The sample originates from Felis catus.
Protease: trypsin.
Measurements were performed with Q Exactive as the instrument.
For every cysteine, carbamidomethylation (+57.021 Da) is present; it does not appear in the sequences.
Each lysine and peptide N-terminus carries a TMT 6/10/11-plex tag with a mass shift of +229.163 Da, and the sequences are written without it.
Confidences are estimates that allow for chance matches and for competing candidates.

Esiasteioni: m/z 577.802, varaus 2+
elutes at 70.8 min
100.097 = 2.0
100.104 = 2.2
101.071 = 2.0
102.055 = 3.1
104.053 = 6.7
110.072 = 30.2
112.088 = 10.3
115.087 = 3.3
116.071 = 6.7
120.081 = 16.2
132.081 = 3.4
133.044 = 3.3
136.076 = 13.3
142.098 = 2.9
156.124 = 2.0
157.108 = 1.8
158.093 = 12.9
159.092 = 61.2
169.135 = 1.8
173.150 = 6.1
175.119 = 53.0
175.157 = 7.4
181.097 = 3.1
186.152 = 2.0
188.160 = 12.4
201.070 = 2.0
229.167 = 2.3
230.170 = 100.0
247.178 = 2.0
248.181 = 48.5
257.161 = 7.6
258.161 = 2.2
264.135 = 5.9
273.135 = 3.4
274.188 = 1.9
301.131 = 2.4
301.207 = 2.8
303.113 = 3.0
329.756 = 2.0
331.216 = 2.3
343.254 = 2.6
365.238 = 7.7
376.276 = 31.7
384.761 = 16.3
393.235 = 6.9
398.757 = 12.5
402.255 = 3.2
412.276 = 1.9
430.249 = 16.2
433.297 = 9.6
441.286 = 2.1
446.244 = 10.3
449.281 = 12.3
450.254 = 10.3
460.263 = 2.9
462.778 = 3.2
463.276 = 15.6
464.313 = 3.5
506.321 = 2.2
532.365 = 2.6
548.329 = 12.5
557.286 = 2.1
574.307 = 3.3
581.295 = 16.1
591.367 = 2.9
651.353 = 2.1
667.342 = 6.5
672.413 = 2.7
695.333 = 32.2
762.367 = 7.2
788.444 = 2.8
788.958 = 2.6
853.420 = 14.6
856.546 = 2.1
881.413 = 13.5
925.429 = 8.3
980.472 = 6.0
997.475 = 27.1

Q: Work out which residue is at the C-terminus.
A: The residue is arginine (R).

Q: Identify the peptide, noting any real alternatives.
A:
1. YGMNWVR | firm, 99%

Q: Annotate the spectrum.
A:
175.119,y1
274.188,y2
460.263,y3
574.307,y4
762.367,y6
393.235,b1
450.254,b2
581.295,b3
695.333,b4
881.413,b5
980.472,b6
157.108,y1-H2O
158.093,y1-NH3
257.161,y2-NH3
557.286,y4-NH3
365.238,a1
667.342,a4
853.420,a5
303.113,GMN internal
104.053,immonium M
112.088,immonium R-NH3
136.076,immonium Y
159.092,immonium W
230.170,cleaved tag

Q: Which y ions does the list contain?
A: y1, y2, y3, y4 and y6.

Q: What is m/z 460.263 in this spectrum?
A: m/z 460.263 is due to y3, that is, the last 3 residues (WVR), charge 1+.

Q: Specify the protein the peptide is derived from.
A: IgH variable region (A0A291NGW4), residues 51 to 57.